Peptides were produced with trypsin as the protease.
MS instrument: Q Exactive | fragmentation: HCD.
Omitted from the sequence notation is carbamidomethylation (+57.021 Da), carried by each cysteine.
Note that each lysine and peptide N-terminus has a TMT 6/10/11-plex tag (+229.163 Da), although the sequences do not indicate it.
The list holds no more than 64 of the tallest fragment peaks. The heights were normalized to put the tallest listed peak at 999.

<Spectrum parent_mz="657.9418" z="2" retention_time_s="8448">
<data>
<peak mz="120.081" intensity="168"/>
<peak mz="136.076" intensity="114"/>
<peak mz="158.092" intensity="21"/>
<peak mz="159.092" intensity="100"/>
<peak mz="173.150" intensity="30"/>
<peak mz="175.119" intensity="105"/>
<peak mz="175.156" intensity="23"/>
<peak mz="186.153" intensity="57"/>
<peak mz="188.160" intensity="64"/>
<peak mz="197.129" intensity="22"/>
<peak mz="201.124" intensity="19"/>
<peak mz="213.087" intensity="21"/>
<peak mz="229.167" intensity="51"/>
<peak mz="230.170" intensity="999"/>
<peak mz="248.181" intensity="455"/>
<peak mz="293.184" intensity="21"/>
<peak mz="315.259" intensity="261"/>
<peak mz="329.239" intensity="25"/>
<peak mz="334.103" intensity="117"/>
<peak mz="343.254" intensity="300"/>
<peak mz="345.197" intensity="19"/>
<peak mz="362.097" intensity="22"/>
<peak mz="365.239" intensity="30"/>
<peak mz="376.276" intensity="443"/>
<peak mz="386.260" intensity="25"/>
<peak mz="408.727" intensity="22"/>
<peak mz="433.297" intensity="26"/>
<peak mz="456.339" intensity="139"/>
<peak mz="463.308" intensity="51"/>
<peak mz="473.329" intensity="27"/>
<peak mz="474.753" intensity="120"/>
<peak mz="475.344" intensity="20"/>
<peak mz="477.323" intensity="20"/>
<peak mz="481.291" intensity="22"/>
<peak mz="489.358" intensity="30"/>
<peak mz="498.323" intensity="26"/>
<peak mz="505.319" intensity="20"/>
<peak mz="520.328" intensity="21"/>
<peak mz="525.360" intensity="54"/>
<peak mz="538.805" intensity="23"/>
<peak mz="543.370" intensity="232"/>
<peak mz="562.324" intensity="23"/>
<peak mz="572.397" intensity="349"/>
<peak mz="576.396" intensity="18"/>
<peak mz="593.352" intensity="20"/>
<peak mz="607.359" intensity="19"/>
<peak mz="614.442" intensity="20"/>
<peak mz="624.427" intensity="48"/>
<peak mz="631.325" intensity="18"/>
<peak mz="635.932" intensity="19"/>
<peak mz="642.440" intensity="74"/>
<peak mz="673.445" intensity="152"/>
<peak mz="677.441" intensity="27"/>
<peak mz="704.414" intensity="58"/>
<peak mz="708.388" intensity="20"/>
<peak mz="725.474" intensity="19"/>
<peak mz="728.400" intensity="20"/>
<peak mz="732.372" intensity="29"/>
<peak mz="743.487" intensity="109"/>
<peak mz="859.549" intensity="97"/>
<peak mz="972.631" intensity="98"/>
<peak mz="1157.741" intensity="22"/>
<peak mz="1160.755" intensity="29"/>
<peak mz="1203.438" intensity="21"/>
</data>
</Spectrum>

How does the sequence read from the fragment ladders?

Converting the precursor at m/z 657.9418 (2+) to neutral mass gives 1313.869 Da.

y ladder from the C-terminus, baseline water + proton = 19.018:
y1 376.276: +357.258 = K(+229.16)
y2 475.344: +99.068 = V
y3 572.397: +97.053 = P
y4 673.445: +101.048 = T
y6 859.549: +186.104 = a gap that may be S + V (this step gives no order)
y7 972.631: +113.082 = L/I
From the final y ion to the full peptide (MH+): 342.25 = L/I with the terminal +229.16

b ions read from the N-terminal end; the starting point is a proton (1.007):
b1 343.254: +342.247 = L/I with the terminal +229.16
b2 456.339: +113.085 = L/I
b3 543.370: +87.031 = S
b4 642.440: +99.070 = V
b5 743.487: +101.047 = T
Remainder from the last b ion to MH+ minus water: 553.38 = an unassigned stretch

The matching sequence is IISVTPVK, which has a calculated mass of 1313.869 Da. The masses do not tell L from I, so that choice is not read from the ladders.

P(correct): 99%
Annotated peaks:
* 376.276 = y(1)
* 475.344 = y(2)
* 572.397 = y(3)
* 673.445 = y(4)
* 859.549 = y(6)
* 972.631 = y(7)
* 343.254 = b(1)
* 456.339 = b(2)
* 543.370 = b(3)
* 642.440 = b(4)
* 743.487 = b(5)
* 525.360 = b(3)-H2O
* 624.427 = b(4)-H2O
* 725.474 = b(5)-H2O
* 315.259 = a(1)
* 614.442 = a(4)
* 197.129 = int(PV)
* 201.124 = int(IS)
* 230.170 = cleaved tag